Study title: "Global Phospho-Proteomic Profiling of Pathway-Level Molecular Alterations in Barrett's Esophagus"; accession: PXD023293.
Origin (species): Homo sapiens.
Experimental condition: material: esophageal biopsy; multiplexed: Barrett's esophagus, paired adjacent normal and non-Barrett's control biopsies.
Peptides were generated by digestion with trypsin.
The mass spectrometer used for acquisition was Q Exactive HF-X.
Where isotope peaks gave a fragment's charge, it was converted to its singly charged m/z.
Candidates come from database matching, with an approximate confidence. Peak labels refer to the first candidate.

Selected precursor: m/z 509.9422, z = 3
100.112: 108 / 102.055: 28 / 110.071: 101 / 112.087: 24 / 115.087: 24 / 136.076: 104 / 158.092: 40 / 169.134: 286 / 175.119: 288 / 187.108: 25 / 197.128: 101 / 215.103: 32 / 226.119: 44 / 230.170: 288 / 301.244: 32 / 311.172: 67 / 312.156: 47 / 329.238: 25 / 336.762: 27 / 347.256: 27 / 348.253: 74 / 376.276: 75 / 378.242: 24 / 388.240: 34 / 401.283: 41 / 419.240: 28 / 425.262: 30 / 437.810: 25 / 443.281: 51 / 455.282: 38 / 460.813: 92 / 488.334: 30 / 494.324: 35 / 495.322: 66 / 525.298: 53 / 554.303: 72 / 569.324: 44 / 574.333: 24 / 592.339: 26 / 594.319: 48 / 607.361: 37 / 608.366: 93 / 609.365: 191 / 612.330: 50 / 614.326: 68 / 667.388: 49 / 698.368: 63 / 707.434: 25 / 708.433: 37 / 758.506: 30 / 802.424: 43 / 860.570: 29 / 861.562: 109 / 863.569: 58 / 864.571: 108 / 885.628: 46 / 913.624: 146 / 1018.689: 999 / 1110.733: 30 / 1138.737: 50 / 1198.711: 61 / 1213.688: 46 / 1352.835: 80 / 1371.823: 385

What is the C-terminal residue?
That is arginine (R).

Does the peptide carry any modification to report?
Yes, it bears a TMT 6/10/11-plex tag on the N-terminus.

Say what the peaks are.
175.12 → y1 +R
425.26 → y3 +LH
554.30 → y4 +E
667.39 → y5 +I
455.28 → b2 +(+229.16)-PQ
569.32 → b3 +N
698.37 → b4 +E
158.09 → y1-17
102.06 → immonium E
110.07 → immonium H
112.09 → immonium R-17
136.08 → immonium Y
230.17 → cleaved tag

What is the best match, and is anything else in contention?
(+229.16)-PQNEYIELHR
Probability: 99%

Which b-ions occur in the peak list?
b2, b3 and b4.